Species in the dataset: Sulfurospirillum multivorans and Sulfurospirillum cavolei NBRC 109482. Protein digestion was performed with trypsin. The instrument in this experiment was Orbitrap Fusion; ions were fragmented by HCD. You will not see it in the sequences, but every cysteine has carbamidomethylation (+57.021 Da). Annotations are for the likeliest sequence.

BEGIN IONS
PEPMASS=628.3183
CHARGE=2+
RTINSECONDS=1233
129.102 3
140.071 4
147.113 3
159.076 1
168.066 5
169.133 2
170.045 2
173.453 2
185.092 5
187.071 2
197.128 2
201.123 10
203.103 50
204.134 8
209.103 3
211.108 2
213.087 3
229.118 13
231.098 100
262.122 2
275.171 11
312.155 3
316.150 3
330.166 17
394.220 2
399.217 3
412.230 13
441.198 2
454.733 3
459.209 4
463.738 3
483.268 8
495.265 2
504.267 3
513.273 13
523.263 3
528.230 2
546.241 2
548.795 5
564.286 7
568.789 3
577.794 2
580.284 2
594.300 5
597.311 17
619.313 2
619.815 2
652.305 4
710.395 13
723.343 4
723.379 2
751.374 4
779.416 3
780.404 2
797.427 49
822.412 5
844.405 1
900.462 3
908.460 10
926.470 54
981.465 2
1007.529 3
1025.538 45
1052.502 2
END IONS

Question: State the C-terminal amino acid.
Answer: K (lysine).

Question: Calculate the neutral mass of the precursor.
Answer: In daltons, 1254.622, from (m/z − 1.00728) × 2.

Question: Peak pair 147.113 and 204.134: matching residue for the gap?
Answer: Spacing 57.021 -> glycine (G), residue mass 57.021.

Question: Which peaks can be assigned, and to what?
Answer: 129.10 is y1-H2O, 147.11 is y1, 201.12 is internal SL, 203.10 is a2, 204.13 is y2, 209.10 is internal AH, 211.11 is internal EV-H2O, 213.09 is b2-H2O, 229.12 is internal EV, 231.10 is b2, 275.17 is y3, 312.16 is b3-H2O, 316.15 is internal VES, 330.17 is b3, 394.22 is y4-H2O, 399.22 is y8²⁺, 412.23 is y4, 441.20 is b4-H2O, 454.73 is y9-H2O²⁺, 459.21 is b4, 463.74 is y9²⁺, 483.27 is y5, 504.27 is y10-H2O²⁺, 513.27 is y10²⁺, 528.23 is b5-H2O, 546.24 is b5, 568.79 is y11-H2O²⁺, 577.79 is y11²⁺, 580.28 is y6-NH3, 597.31 is y6, 619.31 is prec-H2O²⁺, 619.82 is prec-H2O²⁺ iso1, 710.40 is y7, 779.42 is y8-H2O, 780.40 is y8-NH3, 797.43 is y8, 844.41 is b8, 908.46 is y9-H2O, 926.47 is y9, 981.47 is b9, 1007.53 is y10-H2O, 1025.54 is y10, 1052.50 is b10

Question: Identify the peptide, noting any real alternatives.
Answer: TEVESLNAHAGK 99%